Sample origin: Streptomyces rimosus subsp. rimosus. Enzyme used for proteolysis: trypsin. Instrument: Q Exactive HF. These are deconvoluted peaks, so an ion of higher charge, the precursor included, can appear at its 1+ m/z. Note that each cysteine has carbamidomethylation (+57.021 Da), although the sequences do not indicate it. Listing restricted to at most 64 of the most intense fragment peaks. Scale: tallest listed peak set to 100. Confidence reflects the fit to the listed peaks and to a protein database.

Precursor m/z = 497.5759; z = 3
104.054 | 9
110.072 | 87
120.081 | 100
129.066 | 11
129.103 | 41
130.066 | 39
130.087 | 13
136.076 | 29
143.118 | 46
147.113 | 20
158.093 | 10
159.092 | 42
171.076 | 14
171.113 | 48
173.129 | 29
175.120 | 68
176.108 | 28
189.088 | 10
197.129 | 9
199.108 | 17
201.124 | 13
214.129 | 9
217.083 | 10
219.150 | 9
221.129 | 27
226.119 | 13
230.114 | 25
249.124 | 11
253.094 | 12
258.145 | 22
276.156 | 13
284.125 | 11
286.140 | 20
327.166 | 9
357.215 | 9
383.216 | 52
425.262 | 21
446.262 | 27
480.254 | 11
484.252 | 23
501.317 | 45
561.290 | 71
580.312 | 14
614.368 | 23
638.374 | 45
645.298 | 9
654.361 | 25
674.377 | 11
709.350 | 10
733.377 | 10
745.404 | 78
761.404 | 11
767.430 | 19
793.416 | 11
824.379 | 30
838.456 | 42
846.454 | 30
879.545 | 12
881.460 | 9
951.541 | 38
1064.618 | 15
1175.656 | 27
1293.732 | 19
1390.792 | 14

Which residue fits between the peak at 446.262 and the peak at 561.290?
The two peaks differ by 115.028; this matches asparagine (N) with deamidation, residue mass 115.027.

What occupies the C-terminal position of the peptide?
Lysine, i.e. K.

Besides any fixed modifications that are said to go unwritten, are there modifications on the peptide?
Yes, the peptide is modified: deamidation on N9.

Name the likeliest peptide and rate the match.
DKDQWGSIN(deam)GLEK [99%]

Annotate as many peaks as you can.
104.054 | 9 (none)
110.072 | 87 (none)
120.081 | 100 (none)
129.066 | 11 (none)
129.103 | 41 (y1-H2O)
130.066 | 39 (none)
130.087 | 13 (y1-NH3)
136.076 | 29 (none)
143.118 | 46 (none)
147.113 | 20 (y1)
158.093 | 10 (none)
159.092 | 42 (imm. W)
171.076 | 14 (b3-H2O(2+))
171.113 | 48 (none)
173.129 | 29 (none)
175.120 | 68 (none)
176.108 | 28 (none)
189.088 | 10 (none)
197.129 | 9 (none)
199.108 | 17 (none)
201.124 | 13 (none)
214.129 | 9 (none)
217.083 | 10 (none)
219.150 | 9 (none)
221.129 | 27 (none)
226.119 | 13 (b2-H2O)
230.114 | 25 (none)
249.124 | 11 (none)
253.094 | 12 (none)
258.145 | 22 (y2-H2O)
276.156 | 13 (y2)
284.125 | 11 (none)
286.140 | 20 (none)
327.166 | 9 (none)
357.215 | 9 (none)
383.216 | 52 (none)
425.262 | 21 (none)
446.262 | 27 (y4)
480.254 | 11 (none)
484.252 | 23 (none)
501.317 | 45 (none)
561.290 | 71 (y5)
580.312 | 14 (none)
614.368 | 23 (none)
638.374 | 45 (none)
645.298 | 9 (none)
654.361 | 25 (none)
674.377 | 11 (y6)
709.350 | 10 (none)
733.377 | 10 (none)
745.404 | 78 (none)
761.404 | 11 (y7)
767.430 | 19 (none)
793.416 | 11 (none)
824.379 | 30 (none)
838.456 | 42 (none)
846.454 | 30 (none)
879.545 | 12 (none)
881.460 | 9 (none)
951.541 | 38 (none)
1064.618 | 15 (none)
1175.656 | 27 (none)
1293.732 | 19 (none)
1390.792 | 14 (none)

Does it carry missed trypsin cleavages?
1, on the C-terminal side of K2.

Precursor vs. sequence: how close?
Theoretical m/z 497.5756; mass error +0.7 ppm.